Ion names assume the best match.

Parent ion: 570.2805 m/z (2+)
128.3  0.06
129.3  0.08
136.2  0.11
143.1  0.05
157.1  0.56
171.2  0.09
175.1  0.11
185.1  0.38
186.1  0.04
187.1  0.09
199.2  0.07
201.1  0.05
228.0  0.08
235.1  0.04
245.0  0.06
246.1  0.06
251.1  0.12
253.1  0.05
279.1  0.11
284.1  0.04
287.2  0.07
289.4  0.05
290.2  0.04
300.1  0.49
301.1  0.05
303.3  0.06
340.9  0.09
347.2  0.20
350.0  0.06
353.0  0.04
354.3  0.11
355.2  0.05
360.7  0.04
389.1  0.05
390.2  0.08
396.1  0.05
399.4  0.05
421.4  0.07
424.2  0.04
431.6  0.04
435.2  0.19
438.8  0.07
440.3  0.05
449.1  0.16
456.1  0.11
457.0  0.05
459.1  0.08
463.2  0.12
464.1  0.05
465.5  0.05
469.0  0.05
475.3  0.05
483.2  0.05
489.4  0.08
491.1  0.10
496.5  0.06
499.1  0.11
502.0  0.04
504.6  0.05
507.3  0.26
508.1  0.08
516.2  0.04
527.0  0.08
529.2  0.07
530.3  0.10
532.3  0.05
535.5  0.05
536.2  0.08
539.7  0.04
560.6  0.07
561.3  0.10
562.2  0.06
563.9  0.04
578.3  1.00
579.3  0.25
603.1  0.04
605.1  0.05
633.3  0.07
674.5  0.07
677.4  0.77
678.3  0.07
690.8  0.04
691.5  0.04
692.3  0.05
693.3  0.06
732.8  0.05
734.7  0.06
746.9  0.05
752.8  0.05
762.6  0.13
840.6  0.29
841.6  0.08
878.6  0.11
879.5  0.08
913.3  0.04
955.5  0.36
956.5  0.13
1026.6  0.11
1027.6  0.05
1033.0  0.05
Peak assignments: 175.1: y1 +R | 347.2: y3 +TA | 507.3: y4 +C(cam) | 578.3: y5 +A | 677.4: y6 +V | 840.6: y7 +Y | 955.5: y8 +D | 1026.6: y9 +A | 185.1: b2 +LA | 300.1: b3 +D | 463.2: b4 +Y | 633.3: b6 +VA | 435.2: a4 | 157.1: a2 or y1-H2O | 136.2: immonium Y | 464.1: b4 13C | 508.1: y4 13C | 579.3: y5 13C | 678.3: y6 13C | 841.6: y7 13C | 956.5: y8 13C | 1027.6: y9 13C
Peptide call: LADYVAC(cam)TAR
Estimated confidence: 0.99
Competing matches: none
Elemental formula: C48H78N14O16S
Precursor mass error: +2.1 ppm
Intensity explained: 53%
Bonds covered: 8 of 9
Source protein: Dihydroorotate dehydrogenase (quinone) (pyrD, B7KZJ5)
Protein positions: 150-159

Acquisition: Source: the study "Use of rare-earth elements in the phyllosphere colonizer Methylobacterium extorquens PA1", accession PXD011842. The sample derives from Methylorubrum extorquens PA1. Experimental condition: strain: PA1; material: bacterial cells; setting: in planta (Arabidopsis thaliana phyllosphere). Digest: trypsin. Acquired on Orbitrap Fusion with HCD. Fragment m/z values are accurate only to about 0.5.